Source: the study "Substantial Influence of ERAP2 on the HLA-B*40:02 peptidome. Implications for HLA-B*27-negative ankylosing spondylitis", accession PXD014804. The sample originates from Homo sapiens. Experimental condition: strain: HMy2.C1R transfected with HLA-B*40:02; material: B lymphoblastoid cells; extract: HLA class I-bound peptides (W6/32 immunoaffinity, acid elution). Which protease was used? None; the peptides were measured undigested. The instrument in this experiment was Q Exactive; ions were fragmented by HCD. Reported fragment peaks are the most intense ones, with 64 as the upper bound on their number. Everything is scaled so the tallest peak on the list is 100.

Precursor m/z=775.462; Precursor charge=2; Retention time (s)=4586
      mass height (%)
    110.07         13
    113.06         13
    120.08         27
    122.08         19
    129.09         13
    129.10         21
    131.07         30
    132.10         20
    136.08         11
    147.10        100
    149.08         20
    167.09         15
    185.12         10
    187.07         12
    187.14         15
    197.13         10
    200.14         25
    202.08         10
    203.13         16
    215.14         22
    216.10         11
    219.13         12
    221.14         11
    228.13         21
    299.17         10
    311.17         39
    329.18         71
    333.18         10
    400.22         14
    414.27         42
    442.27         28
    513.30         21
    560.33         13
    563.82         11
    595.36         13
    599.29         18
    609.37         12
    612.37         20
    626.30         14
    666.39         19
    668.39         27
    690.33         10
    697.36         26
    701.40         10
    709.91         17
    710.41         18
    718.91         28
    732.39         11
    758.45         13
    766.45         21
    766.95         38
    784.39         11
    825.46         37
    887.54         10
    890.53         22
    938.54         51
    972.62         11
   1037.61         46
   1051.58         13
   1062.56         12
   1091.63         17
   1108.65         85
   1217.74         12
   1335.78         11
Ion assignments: 132.10 -> y1 +L | 219.13 -> y2 +S | 333.18 -> y3 +N | 697.36 -> y6 +HNL | 825.46 -> y7 +K | 938.54 -> y8 +L | 1037.61 -> y9 +V | 1108.65 -> y10 +A | 1335.78 -> y12 +NI | 668.39 -> y12++ | 718.91 -> y13++ +T | 215.14 -> b2 +LT | 329.18 -> b3 +N | 442.27 -> b4 +I | 513.30 -> b5 +A | 612.37 -> b6 +V | 1217.74 -> b11 | 609.37 -> b11++ | 666.39 -> b12++ +N | 709.91 -> b13++ +S | 1091.63 -> y10-NH3 | 710.41 -> y13-NH3++ | 197.13 -> b2-H2O | 311.17 -> b3-H2O | 701.40 -> b13-NH3++ | 187.14 -> a2 | 414.27 -> a4 | 766.45 -> prec-H2O++ | 766.95 -> prec-NH3++ | 200.14 -> int(NI-CO) | 202.08 -> int(NS) | 216.10 -> int(TN) | 228.13 -> int(NI) | 299.17 -> int(NIA) | 400.22 -> int(TNIA) | 110.07 -> H immonium
Proposed peptide: LTNIAVLKHNLNSL
Confidence: probable, 90%
Matched intensity: 64%
Cleavages seen: 11 of 13
From protein: HLA class II histocompatibility antigen, DQ alpha 1 chain (HLA-DQA1, P01909)
Protein's organism: Homo sapiens